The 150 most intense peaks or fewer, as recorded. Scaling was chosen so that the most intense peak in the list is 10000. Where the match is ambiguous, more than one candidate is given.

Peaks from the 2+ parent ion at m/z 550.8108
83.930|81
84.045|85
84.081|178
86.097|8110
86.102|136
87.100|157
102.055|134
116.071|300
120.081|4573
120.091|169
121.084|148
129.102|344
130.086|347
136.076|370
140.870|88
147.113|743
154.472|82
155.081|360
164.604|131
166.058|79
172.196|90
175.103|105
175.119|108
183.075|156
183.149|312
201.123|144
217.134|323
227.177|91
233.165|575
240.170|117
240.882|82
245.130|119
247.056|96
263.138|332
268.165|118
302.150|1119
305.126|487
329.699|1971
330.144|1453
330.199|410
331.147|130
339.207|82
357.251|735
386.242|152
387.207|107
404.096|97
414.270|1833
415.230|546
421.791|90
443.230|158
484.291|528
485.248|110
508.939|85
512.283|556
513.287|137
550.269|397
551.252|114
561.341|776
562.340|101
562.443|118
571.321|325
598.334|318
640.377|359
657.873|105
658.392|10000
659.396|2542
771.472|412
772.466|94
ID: (-17.03)-QAFLPFGPIK [confident, 99%]
PTMs: cyclisation to pyroglutamate on the N-terminus
Monoisotopic mass: 1099.6066 Da
Precursor mass error: +0.4 ppm
Explained intensity: 85%
Source protein: RRM domain-containing protein (PSYICH_LOCUS14275, A0A9P0D9F9)
Protein's organism: Psylliodes chrysocephalus
Precursor neutral mass: 1099.607 Da
Fragment annotation: 147.11: y1 | 357.25: y3 | 414.27: y4 | 561.34: y5 | 658.39: y6 | 329.70: y6++ | 771.47: y7 | 386.24: y7++ | 183.08: b2 | 330.14: b3 | 443.23: b4 | 129.10: y1-H2O | 130.09: y1-NH3 | 84.05: a1 | 155.08: a2 | 302.15: a3 | 415.23: a4 | 217.13: internal-PF-CO | 245.13: internal-PF | 268.17: internal-GPI | 512.28: internal-PFGPI | 84.08: Imm-K-NH3 | 86.10: Imm-L/I | 120.08: Imm-F | 87.10: Imm-L/I isotope | 121.08: Imm-F isotope | 330.20: y6++ isotope | 331.15: b3 isotope | 513.29: internal-PFGPI isotope | 562.34: y5 isotope | 659.40: y6 isotope

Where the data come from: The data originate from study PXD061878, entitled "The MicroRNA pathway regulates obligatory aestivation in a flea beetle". The sample under study is from Psylliodes chrysocephalus. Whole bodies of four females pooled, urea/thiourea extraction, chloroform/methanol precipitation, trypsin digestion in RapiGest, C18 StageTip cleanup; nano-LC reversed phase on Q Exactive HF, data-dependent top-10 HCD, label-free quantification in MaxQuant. Sample conditions: material: whole body, adult females (pool of 4). The enzyme used for digestion was trypsin. Precursor fragmentation: HCD.